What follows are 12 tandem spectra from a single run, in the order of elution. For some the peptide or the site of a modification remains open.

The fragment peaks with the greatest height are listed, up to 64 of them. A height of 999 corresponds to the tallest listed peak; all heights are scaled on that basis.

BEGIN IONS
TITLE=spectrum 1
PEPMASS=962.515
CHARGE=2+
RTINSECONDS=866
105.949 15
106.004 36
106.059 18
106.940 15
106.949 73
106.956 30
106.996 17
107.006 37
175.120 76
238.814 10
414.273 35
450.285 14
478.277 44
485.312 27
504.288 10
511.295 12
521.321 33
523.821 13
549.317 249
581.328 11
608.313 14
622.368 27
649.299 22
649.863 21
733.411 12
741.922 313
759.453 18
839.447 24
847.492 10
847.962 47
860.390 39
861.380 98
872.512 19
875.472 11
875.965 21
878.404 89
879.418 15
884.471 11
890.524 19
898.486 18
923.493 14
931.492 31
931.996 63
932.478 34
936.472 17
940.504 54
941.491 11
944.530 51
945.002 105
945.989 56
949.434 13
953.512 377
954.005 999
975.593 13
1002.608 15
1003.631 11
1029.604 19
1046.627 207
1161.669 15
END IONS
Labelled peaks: y1+ = 175.120; y8+ = 975.593; y9+ = 1046.627; y9++ = 523.821; y10+ = 1161.669; y10++ = 581.328; y11++ = 649.863; y13++ = 741.922; y15++ = 847.962; y16++ = 898.486; b8+ = 878.404; b9+ = 949.434; b16++ = 875.472; y9-NH3+ = 1029.604; y13-NH3++ = 733.411; y15-NH3++ = 839.447; b6-H2O+ = 608.313; b8-H2O+ = 860.390; b8-NH3+ = 861.380; precursor-H2O++ = 953.512; precursor-NH3++ = 954.005; internal PDALHD = 649.299
Interpretation: QTPDALHDAPLHTPVRR
Estimated probability: 99%
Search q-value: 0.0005

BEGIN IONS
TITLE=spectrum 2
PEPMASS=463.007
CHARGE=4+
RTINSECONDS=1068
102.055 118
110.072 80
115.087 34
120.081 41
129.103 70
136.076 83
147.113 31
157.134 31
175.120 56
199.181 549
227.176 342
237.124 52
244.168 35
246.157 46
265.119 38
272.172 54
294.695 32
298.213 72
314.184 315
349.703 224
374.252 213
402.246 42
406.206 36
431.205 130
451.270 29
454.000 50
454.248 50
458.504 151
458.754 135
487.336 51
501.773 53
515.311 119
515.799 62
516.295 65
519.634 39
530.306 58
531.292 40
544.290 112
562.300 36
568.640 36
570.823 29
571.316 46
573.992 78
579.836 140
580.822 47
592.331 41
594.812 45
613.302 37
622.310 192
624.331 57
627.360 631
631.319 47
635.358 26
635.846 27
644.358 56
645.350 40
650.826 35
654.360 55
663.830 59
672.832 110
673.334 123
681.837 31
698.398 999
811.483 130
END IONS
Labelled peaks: y1+ = 147.113; y3+ = 374.252; y4+ = 487.336; y4++ = 244.168; y5++ = 294.695; y9++ = 515.311; y10++ = 579.836; y11++ = 644.358; y13+++ = 519.634; y14+++ = 573.992; b4+ = 562.300; b10++ = 631.319; b11++ = 681.837; y1-H2O+ = 129.103; y10-H2O++ = 570.823; y10-NH3++ = 571.316; y11-H2O++ = 635.358; y11-NH3++ = 635.846; b3-H2O+ = 431.205; b4-H2O+ = 544.290; b5-H2O+ = 673.334; b10-H2O++ = 622.310; b11-H2O++ = 672.832; a1+ = 102.055; a2+ = 265.119; precursor-H2O++++ = 458.504; precursor-NH3++++ = 458.754; imm. Y = 136.076
Interpretation: EYRLEEGRIDTLARK
Estimated probability: 99%
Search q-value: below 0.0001
Likely also present: IIAPQNLR, charge 2, m/z 462.79; its peaks: y1+ = 175.120; b2+ = 227.176; b3+ = 298.213; y3+ = 402.246; y4+ = 530.306; y5+ = 627.360; y6+ = 698.398; y7+ = 811.483

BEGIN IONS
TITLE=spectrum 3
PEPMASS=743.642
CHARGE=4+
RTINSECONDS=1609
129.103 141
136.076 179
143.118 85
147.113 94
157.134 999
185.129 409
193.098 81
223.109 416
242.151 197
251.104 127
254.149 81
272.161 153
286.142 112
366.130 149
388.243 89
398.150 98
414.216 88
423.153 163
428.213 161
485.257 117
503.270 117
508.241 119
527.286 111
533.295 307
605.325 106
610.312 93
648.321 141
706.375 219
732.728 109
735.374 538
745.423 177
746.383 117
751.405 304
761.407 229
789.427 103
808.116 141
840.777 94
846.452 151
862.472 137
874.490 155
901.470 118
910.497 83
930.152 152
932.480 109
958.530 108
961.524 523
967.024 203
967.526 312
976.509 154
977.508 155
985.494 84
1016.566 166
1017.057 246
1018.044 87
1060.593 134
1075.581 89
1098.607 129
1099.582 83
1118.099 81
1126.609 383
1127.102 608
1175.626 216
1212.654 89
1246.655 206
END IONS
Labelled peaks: y1+ = 147.113; y7+ = 605.325; y8+ = 706.375; y10+ = 862.472; y11+ = 976.509; y12+ = 1075.581; y20++ = 967.024; y21++ = 1016.566; y23++ = 1126.609; y23+++ = 751.405; y25+++ = 808.116; y26+++ = 846.452; b2+ = 185.129; b3+ = 272.161; y1-H2O+ = 129.103; y23-NH3++ = 1118.099; b3-H2O+ = 254.149; a2+ = 157.134; internal DGI = 286.142; internal SYD = 366.130; internal SYDG = 423.153; imm. Y = 136.076; y20++ M+1 = 967.526; y11+ M+1 = 977.508; y23++ M+1 = 1127.102
Interpretation: AISYDGIGYVNDTVKATKVNGVTGSAATAK
Estimated probability: 90%
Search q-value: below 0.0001
Likely also present: AAVADVSLIDPSTTK, charge 2, m/z 744.41; its peaks: b3+ = 242.151; b5+ = 428.213; b6+ = 527.286; y5+ = 533.295; y6+ = 648.321; y7+ = 761.407; y8+ = 874.490; y9+ = 961.524; y10+ = 1060.593; y11+ = 1175.626; y12+ = 1246.655

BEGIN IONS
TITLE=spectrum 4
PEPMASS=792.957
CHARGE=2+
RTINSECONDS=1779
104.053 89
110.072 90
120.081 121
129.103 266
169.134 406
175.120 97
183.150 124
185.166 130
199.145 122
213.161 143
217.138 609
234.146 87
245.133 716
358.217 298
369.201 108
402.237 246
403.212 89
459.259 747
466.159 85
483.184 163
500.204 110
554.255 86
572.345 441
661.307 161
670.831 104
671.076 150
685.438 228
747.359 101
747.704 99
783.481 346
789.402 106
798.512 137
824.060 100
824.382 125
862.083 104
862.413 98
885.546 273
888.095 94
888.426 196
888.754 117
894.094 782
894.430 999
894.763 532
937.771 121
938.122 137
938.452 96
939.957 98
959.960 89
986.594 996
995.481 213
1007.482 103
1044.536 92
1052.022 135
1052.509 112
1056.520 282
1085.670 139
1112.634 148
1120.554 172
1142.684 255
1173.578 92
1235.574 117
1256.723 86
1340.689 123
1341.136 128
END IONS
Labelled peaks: y8+ = 783.481; y11+ = 1112.634; b2+ = 213.161; y1-H2O+ = 129.103; a2+ = 185.166; imm. M = 104.053
Interpretation: VILM[Oxidation]SEIPANAVLAK
Estimated probability: 60%
Likely also present: VDNNGVTSLIIGPASK, charge 2, m/z 792.94; its peaks: y2+ = 234.146; y4+ = 402.237; y5+ = 459.259; y6+ = 572.345; y8+ = 798.512; y9+ = 885.546; y10+ = 986.594; y12+ = 1142.684; y13+ = 1256.723

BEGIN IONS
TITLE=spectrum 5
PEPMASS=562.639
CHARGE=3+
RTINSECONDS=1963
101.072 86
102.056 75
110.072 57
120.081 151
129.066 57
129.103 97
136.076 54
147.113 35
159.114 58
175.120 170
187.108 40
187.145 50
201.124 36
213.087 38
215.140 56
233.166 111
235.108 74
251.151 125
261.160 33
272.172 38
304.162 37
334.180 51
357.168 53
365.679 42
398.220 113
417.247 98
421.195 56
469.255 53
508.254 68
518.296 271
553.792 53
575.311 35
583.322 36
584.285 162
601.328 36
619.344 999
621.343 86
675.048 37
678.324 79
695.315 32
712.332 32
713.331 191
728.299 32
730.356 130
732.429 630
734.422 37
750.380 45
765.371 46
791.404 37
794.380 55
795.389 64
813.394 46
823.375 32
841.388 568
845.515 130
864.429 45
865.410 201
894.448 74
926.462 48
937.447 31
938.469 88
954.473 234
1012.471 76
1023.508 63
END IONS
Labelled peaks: y1+ = 175.120; y2+ = 304.162; y3+ = 417.247; y4+ = 518.296; y5+ = 619.344; y6+ = 732.429; y7+ = 845.515; b2+ = 251.151; b3+ = 398.220; b4+ = 469.255; b5+ = 584.285; b6+ = 713.331; b6++ = 357.168; b7+ = 841.388; b7++ = 421.195; b8+ = 954.473; y5-H2O+ = 601.328; b6-H2O+ = 695.315; b7-H2O+ = 823.375; b8-NH3+ = 937.447; a7+ = 813.394; internal IT-CO = 187.145; internal IT = 215.140; imm. Q = 101.072; imm. E = 102.056; imm. H = 110.072; imm. F = 120.081
Interpretation: LHFADEQIITTLER
Estimated probability: 99%
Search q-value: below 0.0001
Likely also present: LFDELGFER, charge 2, m/z 563.29; its peaks: b2+ = 261.160; y4+ = 508.254; y6+ = 750.380; y7+ = 865.410; y8+ = 1012.471

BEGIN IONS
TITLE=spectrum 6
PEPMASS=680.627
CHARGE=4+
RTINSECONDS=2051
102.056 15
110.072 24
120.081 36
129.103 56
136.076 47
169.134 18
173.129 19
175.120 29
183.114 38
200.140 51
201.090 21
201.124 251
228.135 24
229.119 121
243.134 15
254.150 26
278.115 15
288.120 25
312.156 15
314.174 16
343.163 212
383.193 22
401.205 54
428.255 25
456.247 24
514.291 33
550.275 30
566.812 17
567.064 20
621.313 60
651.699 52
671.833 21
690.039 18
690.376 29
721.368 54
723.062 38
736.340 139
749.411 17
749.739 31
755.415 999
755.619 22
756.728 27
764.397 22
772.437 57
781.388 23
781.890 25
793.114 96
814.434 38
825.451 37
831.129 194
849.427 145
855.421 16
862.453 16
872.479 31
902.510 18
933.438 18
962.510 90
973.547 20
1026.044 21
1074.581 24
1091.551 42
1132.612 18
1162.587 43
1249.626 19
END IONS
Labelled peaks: y1+ = 175.120; y7+ = 721.368; y9+ = 933.438; y14++ = 764.397; y18+++ = 651.699; y19+++ = 690.039; y20+++ = 723.062; y21++ = 1132.612; y21+++ = 755.415; y22+++ = 793.114; y23+++ = 831.129; b2+ = 229.119; b3+ = 343.163; b4+ = 456.247; y19-NH3++ = 1026.044; a2+ = 201.124; a4+ = 428.255; internal LN-CO = 200.140; internal LN = 228.135; internal PVD = 312.156; internal PDGL = 383.193; imm. E = 102.056; y19+++ M+1 = 690.376
Interpretation: DLNIPVDIVGRPIVREPDGLAMSSR
Estimated probability: 90%
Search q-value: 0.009

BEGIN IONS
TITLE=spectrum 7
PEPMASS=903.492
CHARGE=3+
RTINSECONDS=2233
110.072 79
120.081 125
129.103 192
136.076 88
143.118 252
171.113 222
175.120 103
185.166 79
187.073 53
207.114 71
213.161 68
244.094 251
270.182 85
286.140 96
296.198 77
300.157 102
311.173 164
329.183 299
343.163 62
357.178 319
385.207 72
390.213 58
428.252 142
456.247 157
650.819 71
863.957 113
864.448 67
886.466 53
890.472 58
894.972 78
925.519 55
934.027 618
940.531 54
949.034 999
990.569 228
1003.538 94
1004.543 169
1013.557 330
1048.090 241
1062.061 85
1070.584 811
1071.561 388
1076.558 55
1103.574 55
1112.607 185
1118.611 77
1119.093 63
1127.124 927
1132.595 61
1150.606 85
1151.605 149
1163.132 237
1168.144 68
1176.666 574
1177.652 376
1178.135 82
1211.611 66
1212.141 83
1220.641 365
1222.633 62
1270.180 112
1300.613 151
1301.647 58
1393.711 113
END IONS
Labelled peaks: y1+ = 175.120; y18++ = 949.034; y19++ = 1013.557; y20++ = 1070.584; y21++ = 1127.124; y22++ = 1176.666; b2+ = 187.073; b3+ = 244.094; b4+ = 357.178; b5+ = 456.247; y18-NH3++ = 940.531; y19-H2O++ = 1004.543; y20-NH3++ = 1062.061; y21-NH3++ = 1118.611; y22-NH3++ = 1168.144; a4+ = 329.183; a5+ = 428.252; internal GI-CO = 143.118; internal GI = 171.113; internal IV-CO = 185.166; internal IV = 213.161; internal GIV = 270.182; internal DGI = 286.140
Interpretation: ADGIVLNEPSVVAIETERNSVLAVGR
Estimated probability: 90%
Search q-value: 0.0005

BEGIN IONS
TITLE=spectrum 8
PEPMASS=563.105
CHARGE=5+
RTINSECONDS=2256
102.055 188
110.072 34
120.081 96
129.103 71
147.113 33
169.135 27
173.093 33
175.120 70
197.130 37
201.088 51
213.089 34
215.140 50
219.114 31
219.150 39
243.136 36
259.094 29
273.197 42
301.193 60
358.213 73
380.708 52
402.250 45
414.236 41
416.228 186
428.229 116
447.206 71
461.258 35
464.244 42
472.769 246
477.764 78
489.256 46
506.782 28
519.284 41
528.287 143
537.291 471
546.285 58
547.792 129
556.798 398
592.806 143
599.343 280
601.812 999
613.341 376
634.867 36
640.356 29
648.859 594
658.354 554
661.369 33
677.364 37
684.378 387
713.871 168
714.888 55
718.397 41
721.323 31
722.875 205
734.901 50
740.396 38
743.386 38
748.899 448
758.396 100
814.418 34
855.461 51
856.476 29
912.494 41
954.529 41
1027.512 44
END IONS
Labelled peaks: y1+ = 175.120; y3+ = 402.250; y6++ = 380.708; y7++ = 416.228; y8++ = 472.769; y9++ = 537.291; y10++ = 601.812; y11++ = 658.354; y12++ = 722.875; y13++ = 758.396; b5+ = 661.369; b6+ = 718.397; b7++ = 428.229; b8++ = 477.764; b9++ = 528.287; b10++ = 556.798; b11++ = 613.341; b12++ = 648.859; b13++ = 684.378; b14++ = 748.899; y6-NH3+ = 743.386; y7-NH3+ = 814.418; y10-H2O++ = 592.806; y12-H2O++ = 713.871; b9-H2O++ = 519.284; b10-H2O++ = 547.792; internal AE-CO = 173.093; internal AE = 201.088; internal EI-CO = 215.140; internal EI = 243.136; internal EE = 259.094; imm. E = 102.055; imm. H = 110.072
Interpretation: LREYVGHVTGLAAEIEELASRDNLR
Estimated probability: 99%
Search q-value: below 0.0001

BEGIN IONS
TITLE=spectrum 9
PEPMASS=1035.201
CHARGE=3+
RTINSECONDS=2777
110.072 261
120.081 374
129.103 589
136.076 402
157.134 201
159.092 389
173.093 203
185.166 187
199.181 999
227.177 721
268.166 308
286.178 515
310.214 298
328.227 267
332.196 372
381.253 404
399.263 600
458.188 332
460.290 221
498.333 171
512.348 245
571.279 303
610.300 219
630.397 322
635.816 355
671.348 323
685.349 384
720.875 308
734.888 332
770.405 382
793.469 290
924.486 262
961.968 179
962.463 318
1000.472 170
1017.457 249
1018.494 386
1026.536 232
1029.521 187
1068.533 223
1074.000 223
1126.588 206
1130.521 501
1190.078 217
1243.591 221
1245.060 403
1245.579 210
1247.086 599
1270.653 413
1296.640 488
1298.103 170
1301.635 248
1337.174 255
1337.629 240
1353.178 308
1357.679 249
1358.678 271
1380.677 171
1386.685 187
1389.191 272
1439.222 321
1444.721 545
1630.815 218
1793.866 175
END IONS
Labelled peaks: y4+ = 332.196; y5+ = 460.290; y7+ = 630.397; y8+ = 793.469; y9+ = 924.486; y11+ = 1126.588; y13+ = 1270.653; y13++ = 635.816; y14+ = 1357.679; y15+ = 1444.721; y16+ = 1630.815; y17+ = 1793.866; y18++ = 961.968; y19++ = 1018.494; y22++ = 1190.078; y23++ = 1247.086; y24++ = 1296.640; y25++ = 1353.178; y27++ = 1439.222; b2+ = 227.177; b3+ = 328.227; b4+ = 399.263; b5+ = 512.348; b25++ = 1386.685; y1-H2O+ = 129.103; b3-H2O+ = 310.214; b4-H2O+ = 381.253; a2+ = 199.181; precursor-NH3+++ = 1029.521; internal TA = 173.093; internal LTA-H2O = 268.166; internal LTA = 286.178; internal VNDE = 458.188; imm. Y = 136.076; imm. W = 159.092; y18++ M+1 = 962.463; y14+ M+1 = 1358.678
Interpretation: ILTALVNDEVLEYWSSGSTTMYGLKGAGK
Estimated probability: 99%
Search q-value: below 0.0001

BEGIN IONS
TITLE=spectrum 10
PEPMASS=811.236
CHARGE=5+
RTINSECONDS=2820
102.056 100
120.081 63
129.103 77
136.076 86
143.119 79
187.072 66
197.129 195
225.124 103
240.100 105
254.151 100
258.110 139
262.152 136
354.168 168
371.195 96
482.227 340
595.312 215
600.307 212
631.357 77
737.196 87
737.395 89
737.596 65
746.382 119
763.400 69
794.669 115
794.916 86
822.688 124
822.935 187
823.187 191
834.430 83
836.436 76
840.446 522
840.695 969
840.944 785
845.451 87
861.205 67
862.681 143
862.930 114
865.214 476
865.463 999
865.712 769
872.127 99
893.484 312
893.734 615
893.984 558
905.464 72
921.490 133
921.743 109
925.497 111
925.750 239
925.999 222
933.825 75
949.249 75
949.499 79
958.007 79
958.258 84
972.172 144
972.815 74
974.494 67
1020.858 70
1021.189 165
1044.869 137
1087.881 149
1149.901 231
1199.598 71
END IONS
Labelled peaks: y5+ = 631.357; y6+ = 746.382; y7+ = 845.451; y8+ = 974.494; y10+ = 1199.598; y10++ = 600.307; b2+ = 225.124; b3+ = 354.168; b4+ = 482.227; b5+ = 595.312; b13-H2O++ = 737.395; a2+ = 197.129; imm. E = 102.056
Interpretation: [Gln->pyro-Glu]-QIEQLVALQRVDDEIHAIRSELKNAPQEVDSLQQR
Estimated probability: 90%
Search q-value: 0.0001

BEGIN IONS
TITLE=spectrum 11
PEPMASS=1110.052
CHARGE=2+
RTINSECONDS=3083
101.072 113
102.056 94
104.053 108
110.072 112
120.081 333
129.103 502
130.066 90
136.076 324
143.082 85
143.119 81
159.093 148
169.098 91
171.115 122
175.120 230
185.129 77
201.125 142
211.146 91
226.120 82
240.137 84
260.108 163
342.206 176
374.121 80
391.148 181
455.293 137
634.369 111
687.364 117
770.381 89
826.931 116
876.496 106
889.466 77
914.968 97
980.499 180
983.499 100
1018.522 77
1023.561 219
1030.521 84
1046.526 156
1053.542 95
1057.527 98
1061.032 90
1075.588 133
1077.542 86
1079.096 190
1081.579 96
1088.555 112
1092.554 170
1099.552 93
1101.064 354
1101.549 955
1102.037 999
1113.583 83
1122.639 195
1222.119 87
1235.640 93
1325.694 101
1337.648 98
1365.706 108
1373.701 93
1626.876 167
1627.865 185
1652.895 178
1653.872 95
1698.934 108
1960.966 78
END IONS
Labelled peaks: y1+ = 175.120; y5+ = 634.369; y7+ = 876.496; y8+ = 1023.561; y9+ = 1122.639; y14+ = 1626.876; y16++ = 914.968; y17++ = 980.499; b2+ = 260.108; b3+ = 391.148; b3-NH3+ = 374.121; a1+ = 101.072; precursor-NH3++ = 1101.549; imm. E = 102.056; imm. M = 104.053; imm. F = 120.081
Interpretation: QMMMAGGFDKVFEIAQIFR
Estimated probability: 90%
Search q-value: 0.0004

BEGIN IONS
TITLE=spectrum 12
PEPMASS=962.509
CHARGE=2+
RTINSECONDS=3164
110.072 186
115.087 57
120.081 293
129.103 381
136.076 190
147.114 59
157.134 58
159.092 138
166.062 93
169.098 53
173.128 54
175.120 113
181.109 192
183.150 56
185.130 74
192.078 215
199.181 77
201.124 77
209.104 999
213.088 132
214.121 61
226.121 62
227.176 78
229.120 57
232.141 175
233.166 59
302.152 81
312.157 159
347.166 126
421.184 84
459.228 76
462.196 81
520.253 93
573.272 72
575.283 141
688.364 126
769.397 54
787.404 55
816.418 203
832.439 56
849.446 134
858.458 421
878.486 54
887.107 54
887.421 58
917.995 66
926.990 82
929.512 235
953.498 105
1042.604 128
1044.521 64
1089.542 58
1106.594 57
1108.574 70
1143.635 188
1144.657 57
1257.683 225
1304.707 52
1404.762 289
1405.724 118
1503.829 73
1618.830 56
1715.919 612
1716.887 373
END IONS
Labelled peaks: y1+ = 175.120; y2+ = 232.141; y3+ = 347.166; y4+ = 462.196; y5+ = 575.283; y6+ = 688.364; y7+ = 816.418; y8+ = 929.512; y9+ = 1042.604; y10+ = 1143.635; y11+ = 1257.683; y12+ = 1404.762; y13+ = 1503.829; y14+ = 1618.830; y15+ = 1715.919; y15++ = 858.458; y16++ = 926.990; b2+ = 209.104; b4+ = 421.184; b5+ = 520.253; b10+ = 1108.574; y15-H2O++ = 849.446; a2+ = 181.109; precursor-H2O++ = 953.498; internal LL-CO = 199.181; internal LD-CO = 201.124; internal PD = 213.088; internal LL = 227.176; internal LD = 229.120; internal PDV = 312.157; internal PDVF = 459.228; internal PDVFN = 573.272; imm. H = 110.072; imm. F = 120.081
Interpretation: AHPDVFNTLLQILDDGR
Estimated probability: 99%
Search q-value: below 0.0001

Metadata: The study's record names Nitratidesulfovibrio vulgaris str. Hildenborough and Methanococcus maripaludis S2. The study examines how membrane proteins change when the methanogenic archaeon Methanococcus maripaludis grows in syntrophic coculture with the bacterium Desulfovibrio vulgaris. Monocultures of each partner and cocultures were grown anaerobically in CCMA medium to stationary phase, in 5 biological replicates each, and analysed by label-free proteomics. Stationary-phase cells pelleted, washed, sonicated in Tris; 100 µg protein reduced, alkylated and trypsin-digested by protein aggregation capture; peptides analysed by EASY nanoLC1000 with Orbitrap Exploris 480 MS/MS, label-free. The protease here was trypsin. The measurements used Orbitrap Exploris 480 as the mass spectrometer and HCD for fragmentation.